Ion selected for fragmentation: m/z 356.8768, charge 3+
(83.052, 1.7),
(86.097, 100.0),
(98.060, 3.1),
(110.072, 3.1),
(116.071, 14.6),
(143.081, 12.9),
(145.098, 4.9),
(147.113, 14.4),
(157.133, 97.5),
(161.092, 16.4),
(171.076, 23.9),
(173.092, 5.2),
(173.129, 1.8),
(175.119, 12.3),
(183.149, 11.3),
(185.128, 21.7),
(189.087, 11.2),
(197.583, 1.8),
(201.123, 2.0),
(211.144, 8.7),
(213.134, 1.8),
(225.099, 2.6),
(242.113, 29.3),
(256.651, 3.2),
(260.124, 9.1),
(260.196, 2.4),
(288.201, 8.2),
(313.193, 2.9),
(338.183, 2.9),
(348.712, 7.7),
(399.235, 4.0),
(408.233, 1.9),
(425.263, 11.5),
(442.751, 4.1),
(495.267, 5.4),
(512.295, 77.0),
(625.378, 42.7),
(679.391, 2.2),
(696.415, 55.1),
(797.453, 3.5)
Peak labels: 86.097 is immonium L/I, 110.072 is immonium H, 145.098 is int. TA-CO, 157.133 is a2, 161.092 is int. ST-CO, 171.076 is int. ST-H2O, 173.092 is int. TA, 173.129 is int. LS-CO, 175.119 is y1, 185.128 is b2, 189.087 is int. ST, 201.123 is int. LS, 213.134 is y3(2+), 225.099 is int. SH, 242.113 is int. STA-H2O, 256.651 is y4(2+), 260.124 is int. STA, 288.201 is y2, 313.193 is y5(2+), 338.183 is int. ISH, 348.712 is y6(2+), 399.235 is y7(2+), 408.233 is y3-NH3, 425.263 is y3, 442.751 is y8(2+), 495.267 is y4-NH3, 512.295 is y4, 625.378 is y5, 679.391 is y6-NH3, 696.415 is y6
Hits:
* ALSTAISHLR [0.99]
Calculated monoisotopic mass: 1067.6087 Da; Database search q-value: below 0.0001; From protein: Dihydroxyacetone kinase (SMACR_07350, A0A8S8ZQ04); Neutral mass: 1067.609 Da; Stretches of unproven order: A1-L2

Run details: The sample under study is from Sordaria macrospora. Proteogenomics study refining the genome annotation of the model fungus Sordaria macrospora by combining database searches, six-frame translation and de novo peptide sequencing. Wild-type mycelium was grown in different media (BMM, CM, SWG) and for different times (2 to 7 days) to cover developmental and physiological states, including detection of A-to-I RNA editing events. Protein digestion was performed with trypsin.